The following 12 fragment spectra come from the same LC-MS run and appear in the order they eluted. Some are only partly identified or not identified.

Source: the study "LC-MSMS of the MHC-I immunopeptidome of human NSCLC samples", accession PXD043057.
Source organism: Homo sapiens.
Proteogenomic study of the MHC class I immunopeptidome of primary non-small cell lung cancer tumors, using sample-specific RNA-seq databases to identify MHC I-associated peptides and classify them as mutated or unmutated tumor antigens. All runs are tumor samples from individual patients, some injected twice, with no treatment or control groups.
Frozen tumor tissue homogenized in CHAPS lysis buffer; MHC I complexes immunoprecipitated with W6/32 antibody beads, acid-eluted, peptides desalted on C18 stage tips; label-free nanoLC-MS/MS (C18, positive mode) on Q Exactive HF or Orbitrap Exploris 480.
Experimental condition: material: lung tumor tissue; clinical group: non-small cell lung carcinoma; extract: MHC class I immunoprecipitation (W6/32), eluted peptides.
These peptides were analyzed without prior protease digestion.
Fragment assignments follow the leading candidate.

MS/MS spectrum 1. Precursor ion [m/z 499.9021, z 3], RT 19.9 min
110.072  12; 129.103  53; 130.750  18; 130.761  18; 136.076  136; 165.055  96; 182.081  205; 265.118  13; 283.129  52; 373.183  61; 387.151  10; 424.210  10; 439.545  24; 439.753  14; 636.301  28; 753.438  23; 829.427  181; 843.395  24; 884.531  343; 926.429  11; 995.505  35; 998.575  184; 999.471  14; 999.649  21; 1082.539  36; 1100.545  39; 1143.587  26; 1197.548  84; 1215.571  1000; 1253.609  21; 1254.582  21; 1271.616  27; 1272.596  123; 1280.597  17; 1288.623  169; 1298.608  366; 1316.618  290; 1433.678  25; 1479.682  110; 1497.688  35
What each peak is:
y1 182.08
y2 283.13
b3 373.18
b7 829.43
b10 1100.55
b11 1215.57
b12 1316.62
y2-H2O 265.12
b9-H2O 995.51
b10-H2O 1082.54
b12-H2O 1298.61
a12 1288.62
p 1497.69
int DPSS 387.15
imm(Y) 136.08
Rank 1: RTDKGRDPSSDTY
Chance of being right: 90%

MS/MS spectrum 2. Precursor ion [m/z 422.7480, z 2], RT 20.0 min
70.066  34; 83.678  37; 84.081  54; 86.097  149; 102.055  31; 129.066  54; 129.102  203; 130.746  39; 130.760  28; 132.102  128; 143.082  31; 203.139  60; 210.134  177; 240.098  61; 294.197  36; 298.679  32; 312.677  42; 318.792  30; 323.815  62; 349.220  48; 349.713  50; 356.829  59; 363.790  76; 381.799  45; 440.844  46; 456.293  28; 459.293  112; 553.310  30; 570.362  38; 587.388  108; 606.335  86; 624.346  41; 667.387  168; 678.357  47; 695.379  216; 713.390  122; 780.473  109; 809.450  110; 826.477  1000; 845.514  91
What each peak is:
y1 132.10
y2 203.14
y5 459.29
y6 587.39
y6(2+) 294.20
b7 713.39
y6-NH3 570.36
y7-NH3(2+) 349.71
b2-H2O 240.10
b5-H2O 553.31
b6-H2O 624.35
b6-H2O(2+) 312.68
b7-H2O 695.38
a1 102.06
imm(K-NH3) 84.08
imm(L/I) 86.10
Rank 1: EQKGKAAL
Chance of being right: 90%

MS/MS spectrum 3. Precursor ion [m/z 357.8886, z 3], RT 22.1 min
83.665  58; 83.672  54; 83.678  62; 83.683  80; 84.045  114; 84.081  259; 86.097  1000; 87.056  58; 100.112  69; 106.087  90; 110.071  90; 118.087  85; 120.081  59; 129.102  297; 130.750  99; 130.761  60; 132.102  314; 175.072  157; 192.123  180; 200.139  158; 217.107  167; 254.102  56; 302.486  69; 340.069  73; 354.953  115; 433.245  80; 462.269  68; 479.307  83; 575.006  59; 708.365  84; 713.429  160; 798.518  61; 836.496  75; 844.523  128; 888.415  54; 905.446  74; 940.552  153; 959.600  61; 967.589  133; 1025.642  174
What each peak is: -
Rank 1: none found

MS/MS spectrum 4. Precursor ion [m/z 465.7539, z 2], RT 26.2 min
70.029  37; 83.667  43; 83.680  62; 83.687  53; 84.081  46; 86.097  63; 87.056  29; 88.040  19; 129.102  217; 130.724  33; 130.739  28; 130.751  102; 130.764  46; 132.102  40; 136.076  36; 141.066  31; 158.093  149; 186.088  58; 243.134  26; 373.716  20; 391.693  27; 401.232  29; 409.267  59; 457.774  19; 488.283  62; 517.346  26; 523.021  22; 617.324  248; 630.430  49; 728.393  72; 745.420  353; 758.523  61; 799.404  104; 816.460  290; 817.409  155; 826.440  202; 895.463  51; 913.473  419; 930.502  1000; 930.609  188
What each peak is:
y1 132.10
y4 488.28
y5 617.32
y6 745.42
y7 816.46
b2 186.09
b7 799.40
y2-H2O 243.13
y6-NH3 728.39
b7-NH3(2+) 391.69
a1 87.06
a2 158.09
p 930.50
imm(K-NH3) 84.08
imm(L/I) 86.10
Rank 1: NAKERAEL
Chance of being right: 95%

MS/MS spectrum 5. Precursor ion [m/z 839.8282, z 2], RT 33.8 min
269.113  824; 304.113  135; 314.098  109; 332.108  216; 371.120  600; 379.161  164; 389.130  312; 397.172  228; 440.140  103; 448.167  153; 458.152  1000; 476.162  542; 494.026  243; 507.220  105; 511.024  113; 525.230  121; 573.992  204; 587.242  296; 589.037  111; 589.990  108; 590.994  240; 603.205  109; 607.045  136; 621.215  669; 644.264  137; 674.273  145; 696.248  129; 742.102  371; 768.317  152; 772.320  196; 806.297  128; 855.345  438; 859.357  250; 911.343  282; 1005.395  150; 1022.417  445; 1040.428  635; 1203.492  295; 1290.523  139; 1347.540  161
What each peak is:
y2 269.11
y3 397.17
y4 525.23
y7 768.32
y8 855.35
y10 1040.43
y11 1203.49
y12 1290.52
y13 1347.54
b3 332.11
b4 389.13
b5 476.16
b7 696.25
b9 911.34
y3-H2O 379.16
y4-H2O 507.22
y10-H2O 1022.42
b3-H2O 314.10
b4-H2O 371.12
b5-H2O 458.15
b6-H2O 621.22
b8-H2O 806.30
a3 304.11
a5 448.17
Rank 1: [Acetyl]-SDSGSYGQSGGEQQSY
Chance of being right: 99%

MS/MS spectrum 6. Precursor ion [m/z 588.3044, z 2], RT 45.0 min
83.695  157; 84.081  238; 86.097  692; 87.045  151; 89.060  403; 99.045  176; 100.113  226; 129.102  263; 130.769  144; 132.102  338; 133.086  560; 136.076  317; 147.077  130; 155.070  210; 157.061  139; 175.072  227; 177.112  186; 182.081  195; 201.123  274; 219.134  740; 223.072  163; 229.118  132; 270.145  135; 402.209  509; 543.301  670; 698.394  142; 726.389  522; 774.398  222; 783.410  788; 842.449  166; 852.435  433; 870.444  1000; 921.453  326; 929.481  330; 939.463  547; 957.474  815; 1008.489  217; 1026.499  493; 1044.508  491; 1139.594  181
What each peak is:
y1 132.10
y2 219.13
y9 774.40
b2 175.07
b4 402.21
b8 726.39
b9 783.41
b10 870.44
b11 957.47
b12 1044.51
y2-H2O 201.12
b2-H2O 157.06
b10-H2O 852.44
b11-H2O 939.46
b12-H2O 1026.50
a2 147.08
a8 698.39
a10 842.45
a11 929.48
imm(L/I) 86.10
Rank 1: SSARPGGLGSSSL
Chance of being right: 99%

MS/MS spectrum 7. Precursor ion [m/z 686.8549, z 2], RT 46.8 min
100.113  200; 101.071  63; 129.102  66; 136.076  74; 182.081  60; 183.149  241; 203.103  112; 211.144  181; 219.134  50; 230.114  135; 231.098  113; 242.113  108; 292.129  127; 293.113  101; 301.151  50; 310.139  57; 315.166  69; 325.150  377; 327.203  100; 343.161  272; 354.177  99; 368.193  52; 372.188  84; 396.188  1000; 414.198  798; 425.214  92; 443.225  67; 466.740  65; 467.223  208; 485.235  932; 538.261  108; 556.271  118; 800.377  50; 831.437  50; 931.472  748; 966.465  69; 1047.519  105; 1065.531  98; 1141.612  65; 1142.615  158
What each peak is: -
Rank 1: unassigned

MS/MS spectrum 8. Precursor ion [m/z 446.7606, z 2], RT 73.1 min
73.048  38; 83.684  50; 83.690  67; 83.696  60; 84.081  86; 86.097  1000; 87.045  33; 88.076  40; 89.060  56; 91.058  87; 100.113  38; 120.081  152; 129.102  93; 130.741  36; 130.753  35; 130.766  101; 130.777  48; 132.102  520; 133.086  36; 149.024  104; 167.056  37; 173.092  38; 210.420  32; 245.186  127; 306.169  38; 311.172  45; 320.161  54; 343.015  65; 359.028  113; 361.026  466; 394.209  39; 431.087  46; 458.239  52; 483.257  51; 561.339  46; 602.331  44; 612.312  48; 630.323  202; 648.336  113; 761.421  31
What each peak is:
y1 132.10
y2 245.19
b2 173.09
b3 320.16
b6 648.34
b7 761.42
b6-H2O 630.32
imm(L/I) 86.10
imm(F) 120.08
Rank 1: ATFQSLLI
Chance of being right: 30%
Alternative assignments: TAFINTLL 25%
Another sequence also explains some of the peaks.

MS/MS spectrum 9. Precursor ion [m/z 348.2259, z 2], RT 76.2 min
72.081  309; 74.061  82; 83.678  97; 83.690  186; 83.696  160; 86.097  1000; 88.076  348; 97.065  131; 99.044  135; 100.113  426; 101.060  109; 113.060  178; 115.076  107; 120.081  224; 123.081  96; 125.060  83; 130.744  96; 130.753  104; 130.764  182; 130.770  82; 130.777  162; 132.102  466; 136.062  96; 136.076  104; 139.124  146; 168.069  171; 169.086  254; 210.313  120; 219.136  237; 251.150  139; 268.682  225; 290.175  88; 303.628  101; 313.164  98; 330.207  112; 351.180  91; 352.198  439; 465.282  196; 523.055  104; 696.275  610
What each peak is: -
Rank 1: unknown

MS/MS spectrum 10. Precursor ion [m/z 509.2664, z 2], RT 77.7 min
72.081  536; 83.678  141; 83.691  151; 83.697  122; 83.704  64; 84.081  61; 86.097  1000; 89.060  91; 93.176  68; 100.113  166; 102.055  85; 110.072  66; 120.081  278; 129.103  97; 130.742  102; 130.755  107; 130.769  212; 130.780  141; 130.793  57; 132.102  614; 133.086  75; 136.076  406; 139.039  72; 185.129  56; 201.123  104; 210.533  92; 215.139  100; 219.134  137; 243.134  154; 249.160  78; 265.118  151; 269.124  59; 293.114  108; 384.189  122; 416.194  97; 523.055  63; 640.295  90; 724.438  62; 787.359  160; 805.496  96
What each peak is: -
Rank 1: unassigned

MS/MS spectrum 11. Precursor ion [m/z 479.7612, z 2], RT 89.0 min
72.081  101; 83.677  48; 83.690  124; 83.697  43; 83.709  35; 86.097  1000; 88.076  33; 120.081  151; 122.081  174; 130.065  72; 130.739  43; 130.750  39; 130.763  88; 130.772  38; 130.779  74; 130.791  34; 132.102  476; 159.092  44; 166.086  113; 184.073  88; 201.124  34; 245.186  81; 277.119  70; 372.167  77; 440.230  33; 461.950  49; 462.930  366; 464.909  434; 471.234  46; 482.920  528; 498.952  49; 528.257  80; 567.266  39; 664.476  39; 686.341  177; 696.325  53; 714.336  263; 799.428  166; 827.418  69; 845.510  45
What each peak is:
y1 132.10
y2 245.19
b3 372.17
b4 471.23
b5 528.26
b6 714.34
b7 827.42
b6-H2O 696.33
a6 686.34
a7 799.43
imm(V) 72.08
imm(L/I) 86.10
imm(F) 120.08
imm(W) 159.09
Rank 1: FSHVGWLL
Chance of being right: 85%

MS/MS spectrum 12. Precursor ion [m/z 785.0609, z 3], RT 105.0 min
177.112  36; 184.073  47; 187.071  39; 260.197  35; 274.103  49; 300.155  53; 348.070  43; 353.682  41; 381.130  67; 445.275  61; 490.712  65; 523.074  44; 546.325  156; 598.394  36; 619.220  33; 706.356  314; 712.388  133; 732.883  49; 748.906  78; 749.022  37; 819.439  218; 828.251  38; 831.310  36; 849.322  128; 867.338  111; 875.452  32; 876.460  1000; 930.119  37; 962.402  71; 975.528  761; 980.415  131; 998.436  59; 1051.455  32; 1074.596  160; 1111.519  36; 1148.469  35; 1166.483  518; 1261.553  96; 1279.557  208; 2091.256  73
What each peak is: -
Rank 1: no confident match